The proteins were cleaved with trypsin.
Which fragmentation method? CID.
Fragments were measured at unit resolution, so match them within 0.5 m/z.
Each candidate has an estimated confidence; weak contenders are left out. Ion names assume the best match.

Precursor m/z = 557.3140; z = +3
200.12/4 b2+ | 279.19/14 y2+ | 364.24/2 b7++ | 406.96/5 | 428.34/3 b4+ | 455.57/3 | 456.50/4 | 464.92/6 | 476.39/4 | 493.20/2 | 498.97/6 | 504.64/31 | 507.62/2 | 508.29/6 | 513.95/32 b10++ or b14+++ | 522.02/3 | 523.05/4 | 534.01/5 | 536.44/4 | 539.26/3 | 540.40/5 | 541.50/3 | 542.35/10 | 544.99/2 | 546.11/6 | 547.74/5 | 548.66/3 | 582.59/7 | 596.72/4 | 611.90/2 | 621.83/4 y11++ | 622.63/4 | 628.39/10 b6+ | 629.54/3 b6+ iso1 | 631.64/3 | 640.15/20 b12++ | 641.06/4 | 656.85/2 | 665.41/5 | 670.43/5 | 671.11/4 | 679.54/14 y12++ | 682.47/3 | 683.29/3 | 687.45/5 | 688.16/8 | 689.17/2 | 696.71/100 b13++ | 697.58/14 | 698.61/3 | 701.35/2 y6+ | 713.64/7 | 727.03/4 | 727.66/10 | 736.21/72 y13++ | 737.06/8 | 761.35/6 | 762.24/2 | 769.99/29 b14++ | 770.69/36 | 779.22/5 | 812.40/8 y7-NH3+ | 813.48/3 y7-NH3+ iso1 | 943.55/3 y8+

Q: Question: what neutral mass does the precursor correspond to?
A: 1668.920 Da. Working: subtract the proton mass 1.00728 from the m/z, then multiply by 3.

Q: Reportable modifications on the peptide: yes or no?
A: Nope.

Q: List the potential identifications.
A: AKLDSIVNKGHDIFL
How sure: confident
Also possible: none found

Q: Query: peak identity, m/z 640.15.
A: m/z 640.15, ion b12++, the first 12 residues (AKLDSIVNKGHD), charge 2+.

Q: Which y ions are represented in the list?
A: y2, y6, y8, y11, y12 and y13.